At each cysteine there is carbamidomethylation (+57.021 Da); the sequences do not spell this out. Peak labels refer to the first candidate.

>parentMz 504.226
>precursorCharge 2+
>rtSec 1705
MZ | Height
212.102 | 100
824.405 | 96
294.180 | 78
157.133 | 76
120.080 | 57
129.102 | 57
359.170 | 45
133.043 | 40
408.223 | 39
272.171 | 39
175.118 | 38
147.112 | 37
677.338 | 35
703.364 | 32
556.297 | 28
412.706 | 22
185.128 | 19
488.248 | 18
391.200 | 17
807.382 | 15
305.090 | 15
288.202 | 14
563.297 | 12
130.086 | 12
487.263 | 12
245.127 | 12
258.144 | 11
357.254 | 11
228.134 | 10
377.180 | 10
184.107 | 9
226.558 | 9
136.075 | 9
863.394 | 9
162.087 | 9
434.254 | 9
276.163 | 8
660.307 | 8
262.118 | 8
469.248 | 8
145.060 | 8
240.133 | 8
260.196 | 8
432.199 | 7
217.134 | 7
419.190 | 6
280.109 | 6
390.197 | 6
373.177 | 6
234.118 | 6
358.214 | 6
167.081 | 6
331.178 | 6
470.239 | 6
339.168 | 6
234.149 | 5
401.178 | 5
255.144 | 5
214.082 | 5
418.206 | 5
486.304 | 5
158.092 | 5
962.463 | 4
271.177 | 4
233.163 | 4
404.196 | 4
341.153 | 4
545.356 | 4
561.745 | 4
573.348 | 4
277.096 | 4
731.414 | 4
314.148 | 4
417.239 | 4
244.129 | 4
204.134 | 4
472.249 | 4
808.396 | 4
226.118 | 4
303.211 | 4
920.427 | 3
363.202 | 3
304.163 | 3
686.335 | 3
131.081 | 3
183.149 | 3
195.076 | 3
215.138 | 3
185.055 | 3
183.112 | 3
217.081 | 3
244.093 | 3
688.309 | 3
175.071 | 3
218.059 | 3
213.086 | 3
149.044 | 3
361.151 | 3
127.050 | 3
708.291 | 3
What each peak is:
mz,ion
175.12,y1
272.17,y2
556.30,y4
703.36,y5
863.39,y6
432.20,y6++
145.06,b2
305.09,b3
158.09,y1-NH3
255.14,y2-NH3
686.34,y5-NH3
127.05,b2-H2O
277.10,a3
120.08,Imm-F
133.04,Imm-C(cam)
Sequence: SGCFFHPR
Reliability: 0.90
Formula: C45H62N14O11S
Monoisotopic mass: 1006.4443 Da
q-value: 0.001
Protein: Oligopeptide/dipeptide ABC transporter, ATP-binding protein (Ferpe_1836, H9UEE4)
Position in protein: 291-298
Precursor neutral mass: 1006.437 Da
Specificity: one end was not made by the enzyme

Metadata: Material from Fervidobacterium pennivorans DSM 9078 was analysed. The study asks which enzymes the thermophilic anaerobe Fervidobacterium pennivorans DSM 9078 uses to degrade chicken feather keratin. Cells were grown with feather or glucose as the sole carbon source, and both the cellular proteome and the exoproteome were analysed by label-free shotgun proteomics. The sample was digested using trypsin. MS used: Orbitrap Exploris 480.